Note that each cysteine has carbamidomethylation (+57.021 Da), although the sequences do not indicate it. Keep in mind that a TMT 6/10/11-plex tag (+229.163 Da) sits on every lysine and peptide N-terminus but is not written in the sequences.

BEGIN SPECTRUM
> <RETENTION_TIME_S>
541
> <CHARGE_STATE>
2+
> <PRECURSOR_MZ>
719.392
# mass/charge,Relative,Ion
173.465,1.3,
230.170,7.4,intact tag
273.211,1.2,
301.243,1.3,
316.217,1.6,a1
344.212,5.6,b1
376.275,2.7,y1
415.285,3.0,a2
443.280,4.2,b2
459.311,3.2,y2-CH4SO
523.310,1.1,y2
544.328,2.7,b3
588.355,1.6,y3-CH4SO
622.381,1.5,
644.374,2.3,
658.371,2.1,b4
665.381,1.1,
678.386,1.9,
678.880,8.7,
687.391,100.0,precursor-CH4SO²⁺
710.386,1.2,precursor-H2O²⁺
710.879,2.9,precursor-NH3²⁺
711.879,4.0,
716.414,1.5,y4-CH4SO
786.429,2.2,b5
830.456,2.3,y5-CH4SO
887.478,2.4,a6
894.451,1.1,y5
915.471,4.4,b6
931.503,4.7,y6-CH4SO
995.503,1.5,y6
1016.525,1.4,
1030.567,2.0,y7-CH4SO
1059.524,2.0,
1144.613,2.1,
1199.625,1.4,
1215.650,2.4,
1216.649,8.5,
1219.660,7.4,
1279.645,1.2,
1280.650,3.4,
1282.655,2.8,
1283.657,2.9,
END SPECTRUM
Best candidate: NVTNQEM(ox)K
ID confidence: very strong, 99%
Modified residues: oxidation on M7; Formula: C54[13C]8H106N14[15N]2O20S; Theoretical neutral mass: 1436.7699 Da; Share of listed intensity explained: 73%; Cleavages seen: 7 of 7; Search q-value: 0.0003; Protein: Glucose-6-phosphate isomerase (CTHT_0035120, G0S6P5); Species: Chaetomium thermophilum; Measured neutral mass: 1436.769 Da

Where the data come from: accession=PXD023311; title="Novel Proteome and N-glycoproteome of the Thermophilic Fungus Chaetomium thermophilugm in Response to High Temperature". Sample from Thermochaetoides thermophila. Experimental condition: strain: CGMCC 3.17990; material: mycelium; medium: CCM medium; time: 3 days growth; temperature: 30, 50 and 55 °C mixed in one TMT set; fraction: 17. The digesting enzyme was trypsin. Fragmentation by HCD; spectra measured on Q Exactive Plus.